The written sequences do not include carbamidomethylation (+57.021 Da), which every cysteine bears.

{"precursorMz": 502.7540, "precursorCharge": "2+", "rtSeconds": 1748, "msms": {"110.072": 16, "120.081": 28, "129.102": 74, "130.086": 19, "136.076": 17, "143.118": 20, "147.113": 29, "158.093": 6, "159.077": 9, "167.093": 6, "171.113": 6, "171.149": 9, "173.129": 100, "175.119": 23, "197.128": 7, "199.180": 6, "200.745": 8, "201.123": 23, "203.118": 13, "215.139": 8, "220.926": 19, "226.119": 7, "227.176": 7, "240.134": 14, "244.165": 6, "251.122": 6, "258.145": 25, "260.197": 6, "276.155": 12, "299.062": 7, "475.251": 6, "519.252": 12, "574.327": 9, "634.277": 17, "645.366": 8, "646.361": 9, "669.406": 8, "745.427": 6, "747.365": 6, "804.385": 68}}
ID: SIGLDENTR [0.99]
Modified residues: none
Calculated monoisotopic mass: 1003.4934 Da
Intensity explained: 48%
Bond coverage: 5 of 8
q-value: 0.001
Protein: Uncharacterized protein (GEV33_004655, A0A8J6LMG0)
Precursor neutral mass: 1003.493 Da
Matched peaks: 143.118 -> internal IG-CO, 158.093 -> y1-NH3, 171.113 -> internal IG, 173.129 -> a2, 175.119 -> y1, 201.123 -> b2, 240.134 -> b3-H2O, 251.122 -> y4-H2O^2, 258.145 -> b3, 519.252 -> y4, 634.277 -> y5, 747.365 -> y6, 804.385 -> y7

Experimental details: The sample was sourced from Tenebrio molitor. Conditions of this sample: material: ovary; time: 1 days post-eclosion. Digest: trypsin. Mass spectrometer Q Exactive HF, fragmentation HCD.